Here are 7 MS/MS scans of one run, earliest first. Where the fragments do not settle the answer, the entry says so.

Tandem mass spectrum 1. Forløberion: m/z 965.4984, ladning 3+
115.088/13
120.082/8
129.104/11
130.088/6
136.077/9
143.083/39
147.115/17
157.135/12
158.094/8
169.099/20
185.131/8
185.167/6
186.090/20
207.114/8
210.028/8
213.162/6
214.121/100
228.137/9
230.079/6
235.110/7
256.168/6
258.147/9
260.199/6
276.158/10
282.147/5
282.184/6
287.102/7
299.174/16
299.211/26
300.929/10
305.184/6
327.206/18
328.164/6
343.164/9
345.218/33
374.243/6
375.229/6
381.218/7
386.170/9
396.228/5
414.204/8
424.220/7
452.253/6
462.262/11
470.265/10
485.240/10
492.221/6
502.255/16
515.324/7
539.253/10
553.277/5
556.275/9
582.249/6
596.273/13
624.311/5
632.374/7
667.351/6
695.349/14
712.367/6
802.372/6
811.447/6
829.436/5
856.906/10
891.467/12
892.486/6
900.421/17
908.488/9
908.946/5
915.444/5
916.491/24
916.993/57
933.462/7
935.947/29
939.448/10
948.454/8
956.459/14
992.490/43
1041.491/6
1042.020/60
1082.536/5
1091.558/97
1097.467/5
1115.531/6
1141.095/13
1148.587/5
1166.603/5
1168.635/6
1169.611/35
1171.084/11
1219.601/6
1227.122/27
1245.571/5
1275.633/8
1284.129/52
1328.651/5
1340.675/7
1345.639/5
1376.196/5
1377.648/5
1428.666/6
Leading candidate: AAALNDGVVVIASGYTGDRGDQMGLSVEK via the M+1 peak - 0.99
Intensity explained: 65% | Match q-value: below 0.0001
Ion assignments: a2 at 115.09 | y1-H2O at 129.10 | y1-NH3 at 130.09 | imm(Y) at 136.08 | b2 at 143.08 | y1 at 147.12 | int AL-CO at 157.14 | int AL at 185.13 | int VI-CO at 185.17 | int VI at 213.16 | b3 at 214.12 | int LN at 228.14 | int ND at 230.08 | int AAL at 256.17 | y2-H2O at 258.15 | y2 at 276.16 | int NDG at 287.10 | int ALN at 299.17 | a4 at 299.21 | b4 at 327.21 | int LND at 343.16 | y3 at 375.23 | int NDGV at 386.17 | int ALND at 414.20 | b5-NH3 at 424.22 | y4 at 462.26 | b6-NH3 at 539.25 | b6 at 556.28 | b7-NH3 at 596.27 | y6 at 632.37 | b8-NH3 at 695.35 | b8 at 712.37 | b9 at 811.45 | y16(2+) at 856.91 | y8 at 891.47 | b10-H2O at 892.49 | y17(2+) at 900.42 | y18(2+) at 935.95 | y19(2+) at 992.49 | y20(2+) at 1042.02 | y21-H2O(2+) at 1082.54 | y21(2+) at 1091.56 | y22(2+) at 1141.10 | y23(2+) at 1169.61 | y11 at 1219.60 | y24(2+) at 1227.12 | y25-NH3(2+) at 1275.63 | y25(2+) at 1284.13 | y26(2+) at 1340.68 | y27(2+) at 1376.20

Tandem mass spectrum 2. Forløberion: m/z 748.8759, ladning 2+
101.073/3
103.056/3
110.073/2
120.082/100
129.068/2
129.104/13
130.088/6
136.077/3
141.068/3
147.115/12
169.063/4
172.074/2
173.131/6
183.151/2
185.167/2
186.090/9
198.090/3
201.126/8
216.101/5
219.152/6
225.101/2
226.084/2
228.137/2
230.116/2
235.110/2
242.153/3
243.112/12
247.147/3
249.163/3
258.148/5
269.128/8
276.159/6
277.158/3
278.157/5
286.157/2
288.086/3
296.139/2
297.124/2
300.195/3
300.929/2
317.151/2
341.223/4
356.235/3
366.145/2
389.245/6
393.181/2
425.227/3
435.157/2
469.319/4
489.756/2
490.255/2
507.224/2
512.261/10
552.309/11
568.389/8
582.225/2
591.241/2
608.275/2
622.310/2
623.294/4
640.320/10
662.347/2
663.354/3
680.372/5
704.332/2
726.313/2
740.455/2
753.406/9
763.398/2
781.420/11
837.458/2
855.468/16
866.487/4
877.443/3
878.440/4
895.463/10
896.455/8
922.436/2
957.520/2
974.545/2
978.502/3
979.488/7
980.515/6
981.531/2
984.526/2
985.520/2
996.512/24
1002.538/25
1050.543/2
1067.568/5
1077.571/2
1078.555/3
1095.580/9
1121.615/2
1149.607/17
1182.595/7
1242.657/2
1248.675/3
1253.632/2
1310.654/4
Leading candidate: ANGADSNLIQSFMK via the M+1 peak - 0.99
Intensity explained: 45% | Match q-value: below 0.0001
Ion assignments: imm(Q) at 101.07 | imm(F) at 120.08 | int GA at 129.07 | y1-H2O at 129.10 | y1-NH3 at 130.09 | y1 at 147.12 | b2-NH3 at 169.06 | int NG at 172.07 | b2 at 186.09 | int QS-H2O at 198.09 | int QS at 216.10 | b3-H2O at 225.10 | b3-NH3 at 226.08 | int NL at 228.14 | int SF at 235.11 | int IQ at 242.15 | b3 at 243.11 | y2 at 278.16 | b4-H2O at 296.14 | b4-NH3 at 297.12 | int NLI at 341.22 | y3 at 425.23 | y4 at 512.26 | y5-H2O at 622.31 | y5-NH3 at 623.29 | y5 at 640.32 | b8-NH3 at 726.31 | y6 at 753.41 | y7 at 866.49 | y9-NH3 at 1050.54 | y9 at 1067.57 | y10 at 1182.60 | y11 at 1253.63 | y12 at 1310.65

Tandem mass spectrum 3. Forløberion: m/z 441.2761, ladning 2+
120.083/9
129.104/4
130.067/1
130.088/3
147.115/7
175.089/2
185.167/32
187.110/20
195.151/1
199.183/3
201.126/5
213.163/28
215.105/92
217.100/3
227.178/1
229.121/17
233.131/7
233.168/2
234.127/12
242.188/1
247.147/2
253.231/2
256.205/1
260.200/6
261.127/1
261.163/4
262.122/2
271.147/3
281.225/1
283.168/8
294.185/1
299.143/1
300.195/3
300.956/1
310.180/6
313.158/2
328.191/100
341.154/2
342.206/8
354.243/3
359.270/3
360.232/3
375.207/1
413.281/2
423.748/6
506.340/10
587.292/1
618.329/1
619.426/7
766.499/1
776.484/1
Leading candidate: NFLFVLK via the M+1 peak - 0.90
Intensity explained: 15% | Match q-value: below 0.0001 | Protein's organism: Leuconostoc gelidum
Ion assignments: imm(F) at 120.08 | y1-H2O at 129.10 | y1-NH3 at 130.09 | y1 at 147.12 | a2 at 234.13 | y2-H2O at 242.19 | y2 at 260.20 | b2 at 262.12 | y3 at 359.27 | b3 at 375.21 | y4 at 506.34 | y5 at 619.43 | y6 at 766.50

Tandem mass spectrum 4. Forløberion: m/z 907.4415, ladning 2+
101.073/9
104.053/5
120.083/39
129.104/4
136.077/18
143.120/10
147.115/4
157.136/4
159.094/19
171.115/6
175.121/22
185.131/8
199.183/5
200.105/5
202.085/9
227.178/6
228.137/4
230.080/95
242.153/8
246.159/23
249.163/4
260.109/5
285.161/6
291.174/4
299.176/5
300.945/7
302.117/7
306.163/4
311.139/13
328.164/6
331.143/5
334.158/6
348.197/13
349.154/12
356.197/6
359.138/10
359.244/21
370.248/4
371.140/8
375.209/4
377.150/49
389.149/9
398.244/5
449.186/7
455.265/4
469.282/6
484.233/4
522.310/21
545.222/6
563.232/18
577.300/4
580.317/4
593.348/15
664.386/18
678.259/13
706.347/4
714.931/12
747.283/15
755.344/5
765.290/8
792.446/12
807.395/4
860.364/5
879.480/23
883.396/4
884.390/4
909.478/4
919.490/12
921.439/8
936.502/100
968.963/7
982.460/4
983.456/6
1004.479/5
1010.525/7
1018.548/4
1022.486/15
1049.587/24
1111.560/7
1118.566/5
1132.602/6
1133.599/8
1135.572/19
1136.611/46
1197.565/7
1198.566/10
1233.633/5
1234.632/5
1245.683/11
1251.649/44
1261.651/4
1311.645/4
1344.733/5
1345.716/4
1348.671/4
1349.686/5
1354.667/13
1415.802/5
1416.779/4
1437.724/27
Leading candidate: [+57.0215]-DGFWDSLGSQAAYIAR - 0.70 / anything else - 0.30
Ion assignments: imm(Q) at 101.07 | imm(F) at 120.08 | imm(Y) at 136.08 | int LG-CO at 143.12 | int IA-CO at 157.14 | imm(W) at 159.09 | int LG at 171.12 | y1 at 175.12 | int IA at 185.13 | int QA at 200.11 | a2 at 202.09 | b2 at 230.08 | y2 at 246.16 | int WD at 302.12 | int FW-CO at 306.16 | int FW at 334.16 | int AYI at 348.20 | a3 at 349.15 | b3-H2O at 359.14 | y3 at 359.24 | int WDS-H2O at 371.14 | b3 at 377.15 | int WDS at 389.15 | int FWD at 449.19 | y4 at 522.31 | b4-H2O at 545.22 | b4 at 563.23 | y5 at 593.35 | y6 at 664.39 | b5 at 678.26 | b6-H2O at 747.28 | b6 at 765.29 | y7 at 792.45 | b7-H2O at 860.36 | y8 at 879.48 | y9 at 936.50 | y10 at 1049.59 | y11 at 1136.61 | y12-H2O at 1233.63 | y12-NH3 at 1234.63 | y12 at 1251.65 | y13 at 1437.72

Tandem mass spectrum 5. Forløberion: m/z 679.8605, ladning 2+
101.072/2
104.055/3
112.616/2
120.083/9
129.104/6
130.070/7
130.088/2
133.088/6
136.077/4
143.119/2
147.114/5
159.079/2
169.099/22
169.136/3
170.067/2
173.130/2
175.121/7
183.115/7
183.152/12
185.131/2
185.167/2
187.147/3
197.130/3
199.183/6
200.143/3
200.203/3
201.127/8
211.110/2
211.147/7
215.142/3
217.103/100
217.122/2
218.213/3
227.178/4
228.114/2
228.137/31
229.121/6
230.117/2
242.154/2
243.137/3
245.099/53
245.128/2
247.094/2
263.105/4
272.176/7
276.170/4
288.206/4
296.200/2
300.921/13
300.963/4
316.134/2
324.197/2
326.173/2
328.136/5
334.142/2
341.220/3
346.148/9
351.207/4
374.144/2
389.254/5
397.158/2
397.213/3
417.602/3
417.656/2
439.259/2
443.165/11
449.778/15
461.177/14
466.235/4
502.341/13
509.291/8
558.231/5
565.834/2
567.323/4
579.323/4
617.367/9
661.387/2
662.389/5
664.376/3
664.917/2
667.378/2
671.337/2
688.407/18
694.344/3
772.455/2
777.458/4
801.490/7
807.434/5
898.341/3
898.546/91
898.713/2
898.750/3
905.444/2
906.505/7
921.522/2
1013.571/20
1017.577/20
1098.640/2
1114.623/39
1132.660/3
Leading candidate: [+26.0157]-SMTDPIADLLTR - 0.75 / anything else - 0.25
Ion assignments: imm(M) at 104.06 | y1 at 175.12 | int PI-CO at 183.15 | int IA at 185.13 | int LT-CO at 187.15 | int LT-H2O at 197.13 | int LL-CO at 199.18 | int DL-CO at 201.13 | int PI at 211.15 | int LT at 215.14 | a2 at 217.10 | int LL at 227.18 | int DL at 229.12 | b2 at 245.10 | y2 at 276.17 | int DPI at 326.17 | b3-H2O at 328.14 | b3 at 346.15 | y3 at 389.25 | int DPIA at 397.21 | b4-H2O at 443.17 | y8(2+) at 449.78 | b4 at 461.18 | y4 at 502.34 | b5 at 558.23 | y5 at 617.37 | y6 at 688.41 | y7 at 801.49 | y8 at 898.55 | y9 at 1013.57 | y10 at 1114.62

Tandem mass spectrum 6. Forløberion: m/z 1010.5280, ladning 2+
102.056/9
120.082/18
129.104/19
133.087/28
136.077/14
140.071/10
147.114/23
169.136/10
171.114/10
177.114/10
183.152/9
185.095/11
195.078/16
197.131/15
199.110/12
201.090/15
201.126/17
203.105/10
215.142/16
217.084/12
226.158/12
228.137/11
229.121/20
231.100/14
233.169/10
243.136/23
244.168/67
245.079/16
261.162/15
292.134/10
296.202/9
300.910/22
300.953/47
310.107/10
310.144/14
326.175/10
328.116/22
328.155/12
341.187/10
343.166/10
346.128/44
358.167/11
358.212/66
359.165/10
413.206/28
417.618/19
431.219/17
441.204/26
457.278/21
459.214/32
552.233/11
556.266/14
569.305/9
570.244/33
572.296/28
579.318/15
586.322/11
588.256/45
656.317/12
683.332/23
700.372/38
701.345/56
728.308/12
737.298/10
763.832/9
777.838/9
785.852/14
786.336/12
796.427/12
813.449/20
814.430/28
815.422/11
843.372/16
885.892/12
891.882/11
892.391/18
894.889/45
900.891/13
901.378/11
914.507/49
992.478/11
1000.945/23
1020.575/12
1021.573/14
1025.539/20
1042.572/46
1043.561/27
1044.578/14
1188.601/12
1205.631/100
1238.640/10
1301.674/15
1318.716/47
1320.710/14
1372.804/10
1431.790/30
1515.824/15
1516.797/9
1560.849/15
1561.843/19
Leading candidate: ETDIELLYQTLNEVNPK via the M+1 peak - 0.99
Intensity explained: 59% | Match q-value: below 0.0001 | Protein's organism: Leuconostoc gelidum
Ion assignments: a1 at 102.06 | y1-H2O at 129.10 | imm(Y) at 136.08 | y1 at 147.11 | int TL-H2O at 197.13 | int DI-CO at 201.13 | a2 at 203.11 | int TL at 215.14 | int TD at 217.08 | y2-H2O at 226.16 | int LN at 228.14 | int DI at 229.12 | b2 at 231.10 | int IE at 243.14 | y2 at 244.17 | int YQ at 292.13 | b3-H2O at 328.12 | y3-NH3 at 341.19 | int NEV at 343.17 | b3 at 346.13 | int DIE at 358.17 | y3 at 358.21 | a4 at 431.22 | b4-H2O at 441.20 | y4 at 457.28 | b4 at 459.21 | y5-NH3 at 569.31 | b5-H2O at 570.24 | y5 at 586.32 | b5 at 588.26 | b6-H2O at 683.33 | y6 at 700.37 | b6 at 701.35 | y7-NH3 at 796.43 | y7 at 813.45 | b7 at 814.43 | y8 at 914.51 | y9-NH3 at 1025.54 | y9 at 1042.57 | b10-H2O at 1188.60 | y10 at 1205.63 | b11-H2O at 1301.67 | y11 at 1318.72 | y12 at 1431.79 | y13 at 1560.85 | y13 isotope at 1561.84

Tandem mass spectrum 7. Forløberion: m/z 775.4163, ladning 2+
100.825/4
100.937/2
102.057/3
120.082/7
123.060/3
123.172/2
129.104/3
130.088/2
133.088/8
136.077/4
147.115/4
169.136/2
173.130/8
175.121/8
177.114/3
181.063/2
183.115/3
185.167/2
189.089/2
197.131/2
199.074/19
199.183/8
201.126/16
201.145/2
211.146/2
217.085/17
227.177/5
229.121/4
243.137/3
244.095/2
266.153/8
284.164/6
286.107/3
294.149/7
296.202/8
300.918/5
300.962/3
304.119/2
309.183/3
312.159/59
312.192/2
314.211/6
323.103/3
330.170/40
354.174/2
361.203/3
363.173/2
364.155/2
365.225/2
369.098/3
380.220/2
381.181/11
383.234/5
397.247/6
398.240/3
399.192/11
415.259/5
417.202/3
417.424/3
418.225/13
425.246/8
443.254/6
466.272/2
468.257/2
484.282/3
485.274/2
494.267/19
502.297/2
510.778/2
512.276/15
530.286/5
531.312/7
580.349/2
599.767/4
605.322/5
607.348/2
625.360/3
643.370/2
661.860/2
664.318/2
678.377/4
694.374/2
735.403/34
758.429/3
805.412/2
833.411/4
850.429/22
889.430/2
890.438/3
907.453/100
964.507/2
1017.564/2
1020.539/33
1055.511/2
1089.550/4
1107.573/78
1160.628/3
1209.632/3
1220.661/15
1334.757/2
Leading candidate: ESLLSLGN[+0.9840]GFLGWR - 0.99
Error: +15.7 ppm | Intensity explained: 72% | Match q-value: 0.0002
Ion assignments: a1 at 102.06 | imm(F) at 120.08 | int SL-CO at 173.13 | y1 at 175.12 | int SL-H2O at 183.12 | a2 at 189.09 | b2-H2O at 199.07 | int LL-CO at 199.18 | int SL at 201.13 | b2 at 217.09 | int LL at 227.18 | int SLL-H2O at 296.20 | b3-H2O at 312.16 | int SLL at 314.21 | b3 at 330.17 | y2 at 361.20 | a4 at 415.26 | y7-NH3(2+) at 417.20 | y3 at 418.23 | b4-H2O at 425.25 | b4 at 443.25 | a5 at 502.30 | y9(2+) at 510.78 | b5-H2O at 512.28 | b5 at 530.29 | y4 at 531.31 | b6-H2O at 625.36 | b6 at 643.37 | y5 at 678.38 | y6 at 735.40 | y7-NH3 at 833.41 | y7 at 850.43 | y8 at 907.45 | y9 at 1020.54 | y10 at 1107.57 | y11 at 1220.66

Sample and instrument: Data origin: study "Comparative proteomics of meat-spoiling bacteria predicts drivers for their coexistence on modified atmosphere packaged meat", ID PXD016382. Experimental condition: material: bacterial cells; medium: meat simulation medium; time: exponential growth phase. The sample was digested using trypsin. Instrument used: Q Exactive HF-X. Fragmentation used: HCD.